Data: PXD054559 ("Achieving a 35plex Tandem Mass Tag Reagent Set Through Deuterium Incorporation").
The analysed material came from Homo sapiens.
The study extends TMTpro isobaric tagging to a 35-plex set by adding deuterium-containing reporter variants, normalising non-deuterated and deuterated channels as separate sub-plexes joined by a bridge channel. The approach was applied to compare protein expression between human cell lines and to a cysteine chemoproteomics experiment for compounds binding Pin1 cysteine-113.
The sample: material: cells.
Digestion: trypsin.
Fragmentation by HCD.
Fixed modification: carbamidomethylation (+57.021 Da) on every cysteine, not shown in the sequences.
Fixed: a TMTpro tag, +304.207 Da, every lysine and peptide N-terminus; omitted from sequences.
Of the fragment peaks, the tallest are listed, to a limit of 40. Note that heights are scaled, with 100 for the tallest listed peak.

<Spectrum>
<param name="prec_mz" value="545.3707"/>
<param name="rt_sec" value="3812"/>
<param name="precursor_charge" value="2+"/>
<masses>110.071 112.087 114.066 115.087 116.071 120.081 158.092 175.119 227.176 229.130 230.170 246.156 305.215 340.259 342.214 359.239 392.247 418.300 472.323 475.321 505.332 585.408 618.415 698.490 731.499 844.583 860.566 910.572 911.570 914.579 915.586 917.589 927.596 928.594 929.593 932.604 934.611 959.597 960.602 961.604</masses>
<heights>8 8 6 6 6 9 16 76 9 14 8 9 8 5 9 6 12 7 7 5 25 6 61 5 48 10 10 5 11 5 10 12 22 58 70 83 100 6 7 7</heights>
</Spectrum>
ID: SLLLLAR (very high)
PTMs: only the fixed ones | Calculated monoisotopic mass: 1088.7242 Da | Error: +2.4 ppm | Explained intensity: 41% | Order not fixed by the main ion series: none
Annotation:
mz,ion
175.119,y1
246.156,y2
359.239,y3
472.323,y4
585.408,y5
698.490,y6
392.247,b1
505.332,b2
618.415,b3
731.499,b4
844.583,b5
158.092,y1-NH3
229.130,y2-NH3
342.214,y3-NH3
340.259,int. LLL
112.087,Imm-R-NH3
305.215,cleaved tag